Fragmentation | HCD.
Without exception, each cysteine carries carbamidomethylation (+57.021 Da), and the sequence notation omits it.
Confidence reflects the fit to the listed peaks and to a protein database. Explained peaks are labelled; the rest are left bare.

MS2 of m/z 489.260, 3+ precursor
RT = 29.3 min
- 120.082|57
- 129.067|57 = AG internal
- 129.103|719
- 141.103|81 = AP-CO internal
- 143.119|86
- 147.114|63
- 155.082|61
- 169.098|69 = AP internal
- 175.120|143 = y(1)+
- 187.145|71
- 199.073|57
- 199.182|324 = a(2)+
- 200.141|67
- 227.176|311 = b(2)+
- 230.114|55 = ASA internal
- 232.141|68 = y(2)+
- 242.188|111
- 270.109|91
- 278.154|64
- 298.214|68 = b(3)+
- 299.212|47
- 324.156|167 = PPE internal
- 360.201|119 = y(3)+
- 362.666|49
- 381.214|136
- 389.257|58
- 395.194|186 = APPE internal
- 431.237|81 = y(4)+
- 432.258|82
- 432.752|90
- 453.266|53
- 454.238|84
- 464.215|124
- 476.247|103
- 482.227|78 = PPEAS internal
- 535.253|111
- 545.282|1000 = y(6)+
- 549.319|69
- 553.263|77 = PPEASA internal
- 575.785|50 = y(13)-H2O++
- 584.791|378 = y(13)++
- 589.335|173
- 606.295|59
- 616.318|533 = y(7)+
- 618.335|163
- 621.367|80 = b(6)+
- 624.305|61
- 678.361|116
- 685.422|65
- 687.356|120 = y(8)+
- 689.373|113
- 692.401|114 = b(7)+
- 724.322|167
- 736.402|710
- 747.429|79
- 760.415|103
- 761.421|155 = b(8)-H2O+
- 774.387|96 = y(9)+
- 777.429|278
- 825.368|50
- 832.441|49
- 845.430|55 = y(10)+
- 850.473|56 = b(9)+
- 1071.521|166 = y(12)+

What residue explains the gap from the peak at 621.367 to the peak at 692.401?
A residue mass of 71.037, that of alanine (A), matches the observed gap of 71.034.

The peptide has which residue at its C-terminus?
R, that is, arginine.

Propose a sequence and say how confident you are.
LLAPPEASAAGGAQGR (highly likely, 90%)

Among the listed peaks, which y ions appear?
y1, y2, y3, y4, y6, y7, y8, y9, y10, y12 and y13.

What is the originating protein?
Photoreceptor-specific nuclear receptor (NR2E3, Q9Y5X4), residues 277 to 292.

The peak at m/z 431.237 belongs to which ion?
The peak at m/z 431.237 is assigned to y(4)+, which represents the last 4 residues (AQGR), charge 1+.

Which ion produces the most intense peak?
m/z 545.282 corresponds to y(6)+, i.e. the last 6 residues (GGAQGR), charge 1+.